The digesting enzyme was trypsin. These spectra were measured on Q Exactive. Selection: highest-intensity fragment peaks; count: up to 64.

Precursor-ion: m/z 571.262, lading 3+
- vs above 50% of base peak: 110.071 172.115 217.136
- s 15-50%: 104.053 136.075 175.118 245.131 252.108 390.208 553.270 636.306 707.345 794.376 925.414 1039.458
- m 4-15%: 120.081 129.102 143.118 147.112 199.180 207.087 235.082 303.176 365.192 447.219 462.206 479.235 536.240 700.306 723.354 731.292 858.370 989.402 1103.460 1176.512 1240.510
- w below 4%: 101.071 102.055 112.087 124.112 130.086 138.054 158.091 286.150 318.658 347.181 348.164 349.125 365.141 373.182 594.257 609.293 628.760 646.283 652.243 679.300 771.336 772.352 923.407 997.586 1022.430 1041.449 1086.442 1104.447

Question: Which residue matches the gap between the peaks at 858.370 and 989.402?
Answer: A difference of 131.032 is observed; it matches methionine (M), residue mass 131.040.

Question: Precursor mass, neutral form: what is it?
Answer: Subtract 1.00728 from the m/z and multiply the result by 3: 1710.764 Da.

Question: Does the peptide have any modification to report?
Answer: Yes. To report: oxidation on M10.

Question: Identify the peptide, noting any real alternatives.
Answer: MIINHNMSAM[Oxidation]YSQR 99%

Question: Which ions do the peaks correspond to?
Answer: 101.071 [immonium Q], 104.053 [immonium M], 110.071 [immonium H], 112.087 [immonium R-17], 136.075 [immonium Y], 158.091 [y1-17], 175.118 [y1], 217.136 [a2], 245.131 [b2], 252.108 [internal NH], 286.150 [y2-17], 303.176 [y2], 365.192 [internal INH], 373.182 [y3-17], 390.208 [y3], 462.206 [b8-18^2], 479.235 [internal INHN], 536.240 [y4-17], 553.270 [y4], 636.306 [y5-64], 700.306 [y5], 707.345 [y6-64], 723.354 [b6], 771.336 [y6], 794.376 [y7-64], 858.370 [y7], 923.407 [b8-18], 925.414 [y8-64], 989.402 [y8], 1039.458 [y9-64], 1086.442 [y9-17], 1103.460 [y9], 1176.512 [y10-64], 1240.510 [y10]